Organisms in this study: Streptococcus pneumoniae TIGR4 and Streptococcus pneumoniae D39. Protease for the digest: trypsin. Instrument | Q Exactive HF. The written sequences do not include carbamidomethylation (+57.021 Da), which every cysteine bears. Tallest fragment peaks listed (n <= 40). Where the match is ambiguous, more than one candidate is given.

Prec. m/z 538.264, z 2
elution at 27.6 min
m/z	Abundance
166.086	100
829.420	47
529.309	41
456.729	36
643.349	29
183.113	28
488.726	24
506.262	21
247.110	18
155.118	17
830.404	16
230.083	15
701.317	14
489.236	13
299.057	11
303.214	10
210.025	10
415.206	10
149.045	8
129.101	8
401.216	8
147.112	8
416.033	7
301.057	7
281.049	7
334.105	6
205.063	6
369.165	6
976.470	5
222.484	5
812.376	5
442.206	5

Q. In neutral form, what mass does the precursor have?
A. 1074.513 Da [(m/z − 1.00728) × 2].

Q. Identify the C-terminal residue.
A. Lysine (K).

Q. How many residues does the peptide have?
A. The peptide is 9 residues long.

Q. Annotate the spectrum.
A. 147.112 = y1 +K, 303.214 = y2 +R, 529.309 = y4 +PE, 643.349 = y5 +N, 829.420 = y7 +GE, 415.206 = y7++, 976.470 = y8 +M(+15.99), 488.726 = y8++, 247.110 = b2 +VM(+15.99), 129.101 = y1-H2O, 812.376 = y7-NH3, 456.729 = y8-CH4SO++, 183.113 = b2-CH4SO, 506.262 = prec-CH4SO++, 334.105 = internal M(+15.99)GE

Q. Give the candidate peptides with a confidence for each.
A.
  VM(+15.99)GENPERK 0.99

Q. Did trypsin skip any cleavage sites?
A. The chain stayed uncut after R8, which makes 1.